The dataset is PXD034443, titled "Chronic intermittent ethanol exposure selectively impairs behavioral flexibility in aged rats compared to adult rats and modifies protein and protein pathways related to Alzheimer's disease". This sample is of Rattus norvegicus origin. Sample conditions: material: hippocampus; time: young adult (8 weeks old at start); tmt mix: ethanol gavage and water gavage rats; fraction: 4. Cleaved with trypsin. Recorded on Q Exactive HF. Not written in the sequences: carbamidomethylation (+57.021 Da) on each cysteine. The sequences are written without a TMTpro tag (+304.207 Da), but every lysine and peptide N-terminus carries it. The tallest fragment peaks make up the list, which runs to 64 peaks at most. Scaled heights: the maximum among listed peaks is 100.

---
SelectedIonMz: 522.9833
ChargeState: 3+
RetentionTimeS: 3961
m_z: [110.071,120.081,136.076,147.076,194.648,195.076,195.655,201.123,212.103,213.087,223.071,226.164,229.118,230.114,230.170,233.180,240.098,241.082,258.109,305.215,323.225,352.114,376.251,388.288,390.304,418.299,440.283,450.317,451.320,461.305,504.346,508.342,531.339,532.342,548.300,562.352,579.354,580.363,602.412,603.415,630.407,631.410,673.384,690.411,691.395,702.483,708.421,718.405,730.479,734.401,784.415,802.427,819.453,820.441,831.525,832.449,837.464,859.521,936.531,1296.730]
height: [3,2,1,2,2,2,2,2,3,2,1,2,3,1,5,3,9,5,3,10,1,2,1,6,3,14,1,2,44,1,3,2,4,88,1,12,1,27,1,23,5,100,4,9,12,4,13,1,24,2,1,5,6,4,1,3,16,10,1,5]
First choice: LNVVEQEK, near certain, 99%
Mods: only the fixed ones
Elemental formula: C57[13C]14H121N13[15N]4O21
Monoisotopic mass: 1565.9274 Da
Bonds covered: 7 of 7
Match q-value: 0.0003
Fragment annotation: 451.32 is y(1), 226.16 is y(1)^2, 580.36 is y(2), 708.42 is y(3), 837.46 is y(4), 936.53 is y(5), 418.30 is b(1), 532.34 is b(2), 631.41 is b(3), 730.48 is b(4), 859.52 is b(5), 562.35 is y(2)-H2O, 690.41 is y(3)-H2O, 691.40 is y(3)-NH3, 819.45 is y(4)-H2O, 820.44 is y(4)-NH3, 390.30 is a(1), 504.35 is a(2), 603.42 is a(3), 702.48 is a(4), 831.53 is a(5), 201.12 is VE-CO internal, 229.12 is VE internal, 230.11 is EQ-CO internal, 240.10 is EQ-H2O internal, 258.11 is EQ internal, 305.22 is cleaved tag